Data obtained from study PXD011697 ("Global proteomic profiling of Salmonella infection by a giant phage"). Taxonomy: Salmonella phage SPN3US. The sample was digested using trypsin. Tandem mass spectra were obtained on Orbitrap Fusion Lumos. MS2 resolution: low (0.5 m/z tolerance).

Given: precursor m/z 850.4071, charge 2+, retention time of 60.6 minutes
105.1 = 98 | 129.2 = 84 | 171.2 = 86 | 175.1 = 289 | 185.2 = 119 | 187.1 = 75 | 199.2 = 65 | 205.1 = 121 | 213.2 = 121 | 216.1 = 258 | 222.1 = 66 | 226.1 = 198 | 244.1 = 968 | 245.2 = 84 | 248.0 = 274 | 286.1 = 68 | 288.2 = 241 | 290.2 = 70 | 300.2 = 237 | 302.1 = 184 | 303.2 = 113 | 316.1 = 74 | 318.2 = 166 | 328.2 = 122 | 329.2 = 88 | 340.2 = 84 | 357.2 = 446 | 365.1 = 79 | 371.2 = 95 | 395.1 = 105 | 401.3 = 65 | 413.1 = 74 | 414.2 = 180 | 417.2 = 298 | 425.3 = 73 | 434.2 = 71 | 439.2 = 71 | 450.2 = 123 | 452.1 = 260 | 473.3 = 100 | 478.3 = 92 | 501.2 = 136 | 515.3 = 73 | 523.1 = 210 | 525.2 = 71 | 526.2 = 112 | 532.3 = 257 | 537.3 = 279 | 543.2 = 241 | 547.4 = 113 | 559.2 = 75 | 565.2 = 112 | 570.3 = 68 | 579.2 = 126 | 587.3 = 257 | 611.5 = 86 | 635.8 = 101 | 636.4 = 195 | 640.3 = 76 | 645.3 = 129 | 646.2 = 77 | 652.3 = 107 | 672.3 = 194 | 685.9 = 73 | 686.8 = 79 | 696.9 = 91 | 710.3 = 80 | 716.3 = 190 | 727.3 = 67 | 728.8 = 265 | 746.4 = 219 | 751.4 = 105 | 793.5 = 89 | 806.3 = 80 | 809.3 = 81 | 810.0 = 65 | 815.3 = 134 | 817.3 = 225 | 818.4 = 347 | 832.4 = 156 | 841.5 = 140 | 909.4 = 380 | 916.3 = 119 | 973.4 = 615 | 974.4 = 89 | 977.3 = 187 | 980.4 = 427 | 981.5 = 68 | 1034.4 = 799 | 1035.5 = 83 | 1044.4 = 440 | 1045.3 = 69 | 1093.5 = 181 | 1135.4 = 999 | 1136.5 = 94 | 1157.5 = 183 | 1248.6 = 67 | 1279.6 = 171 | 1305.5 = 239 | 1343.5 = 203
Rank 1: NEIGELAGTVEHM[+15.9949]QR
How sure: 0.99
Formula: C69H114N22O26S
Calculated monoisotopic mass: 1698.7995 Da
Mass error: +0.1 ppm
Intensity explained: 34%
Bond coverage: 14 of 14
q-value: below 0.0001
Observed mass: 1698.800 Da
Interpreted peaks: 175.1 = y1, 303.2 = y2, 450.2 = y3, 587.3 = y4, 716.3 = y5, 815.3 = y6, 916.3 = y7, 973.4 = y8, 1044.4 = y9, 1157.5 = y10, 579.2 = y10^2, 672.3 = y12^2, 793.5 = y14^2, 244.1 = b2, 357.2 = b3, 414.2 = b4, 543.2 = b5, 727.3 = b7, 286.1 = y2-NH3, 226.1 = b2-H2O, 340.2 = b3-NH3, 525.2 = b5-H2O, 526.2 = b5-NH3, 710.3 = b7-NH3, 216.1 = a2, 515.3 = a5, 841.5 = precursor-H2O^2, 974.4 = y8 13C, 1045.3 = y9 13C